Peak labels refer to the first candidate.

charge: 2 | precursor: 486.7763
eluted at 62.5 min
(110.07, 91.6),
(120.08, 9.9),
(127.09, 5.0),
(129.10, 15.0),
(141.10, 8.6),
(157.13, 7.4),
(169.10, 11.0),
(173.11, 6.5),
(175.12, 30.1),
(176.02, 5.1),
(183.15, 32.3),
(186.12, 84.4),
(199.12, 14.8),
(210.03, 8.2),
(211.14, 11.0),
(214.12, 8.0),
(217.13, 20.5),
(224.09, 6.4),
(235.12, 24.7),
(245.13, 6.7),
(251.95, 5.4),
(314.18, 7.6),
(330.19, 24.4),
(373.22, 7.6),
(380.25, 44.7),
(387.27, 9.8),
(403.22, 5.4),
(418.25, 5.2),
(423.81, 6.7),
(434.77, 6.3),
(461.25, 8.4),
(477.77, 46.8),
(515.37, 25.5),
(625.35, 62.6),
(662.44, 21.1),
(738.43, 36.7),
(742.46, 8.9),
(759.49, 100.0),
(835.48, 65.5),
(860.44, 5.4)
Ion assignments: y1 = 175.12, y4 = 625.35, y5 = 738.43, y6 = 835.48, y6²⁺ = 418.25, b2 = 235.12, y2-NH3 = 314.18, y3-NH3 = 461.25, b3-H2O = 330.19, precursor-H2O²⁺ = 477.77, PI-CO internal = 183.15, PI internal = 211.14, immonium H = 110.07, immonium F = 120.08
Best hit: HPIFFK(+27.99)R - 90%
Molecular formula: C48H69N13O9
Precursor error: +4.0 ppm
Intensity explained: 50%
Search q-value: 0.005
Source protein: GATOR2 complex protein WDR24 (WDR24, Q96S15)
Observed mass: 971.538 Da
Residues whose order the peaks leave open: F4-K6

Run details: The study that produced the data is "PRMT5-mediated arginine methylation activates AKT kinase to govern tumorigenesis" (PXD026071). Organism(s): Homo sapiens. The sample: strain: HEK293T; material: cells; genotype: HA-AKT1 overexpression; time: 48 h post transfection; extract: HA immunoprecipitation, AKT1 gel band. The digesting enzyme was trypsin. Fragmentation was carried out by HCD, with Orbitrap Fusion Lumos as the instrument.